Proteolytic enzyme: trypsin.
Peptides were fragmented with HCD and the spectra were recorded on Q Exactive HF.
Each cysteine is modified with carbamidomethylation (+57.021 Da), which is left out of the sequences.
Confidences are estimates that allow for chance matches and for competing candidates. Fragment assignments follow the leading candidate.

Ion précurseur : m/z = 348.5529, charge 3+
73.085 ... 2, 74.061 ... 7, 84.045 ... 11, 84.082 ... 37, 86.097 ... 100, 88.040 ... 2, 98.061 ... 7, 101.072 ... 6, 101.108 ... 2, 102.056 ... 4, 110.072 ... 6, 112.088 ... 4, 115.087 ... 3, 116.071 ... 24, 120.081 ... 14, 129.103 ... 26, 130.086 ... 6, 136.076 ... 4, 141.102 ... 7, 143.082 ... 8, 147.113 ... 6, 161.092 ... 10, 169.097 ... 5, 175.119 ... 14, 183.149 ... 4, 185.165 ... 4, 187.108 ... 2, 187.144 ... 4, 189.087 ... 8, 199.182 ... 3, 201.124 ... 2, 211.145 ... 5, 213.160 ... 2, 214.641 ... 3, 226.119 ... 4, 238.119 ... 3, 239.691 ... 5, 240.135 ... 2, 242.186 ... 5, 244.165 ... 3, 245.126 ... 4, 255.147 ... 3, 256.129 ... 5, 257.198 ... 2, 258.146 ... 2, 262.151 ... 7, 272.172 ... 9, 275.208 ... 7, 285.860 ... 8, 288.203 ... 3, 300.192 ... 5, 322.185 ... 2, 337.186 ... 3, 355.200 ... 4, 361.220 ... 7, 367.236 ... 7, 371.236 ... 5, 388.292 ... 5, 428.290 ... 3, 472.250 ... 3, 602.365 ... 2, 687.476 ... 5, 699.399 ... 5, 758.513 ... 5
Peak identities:
147.113,y1 +K
74.061,y1++
275.208,y2 +K
388.292,y3 +L
687.476,y6 +SVL
758.513,y7 +A
428.290,y8++ +P
285.860,y8+++
189.087,b2 +ST
129.103,y1-H2O
130.086,y1-NH3
257.198,y2-H2O
161.092,a2
258.146,a3
238.119,int. PAS-H2O
256.129,int. PAS
300.192,int. SVL
355.200,int. PASV
84.082,imm. K-NH3
86.097,imm. L/I
101.108,imm. K
Putative peptide: STPASVLLKK, confident
Calculated monoisotopic mass: 1042.6386 Da
Precursor mass error: -1.7 ppm
Share of listed intensity explained: 53%
Cleavages seen: 6 of 9
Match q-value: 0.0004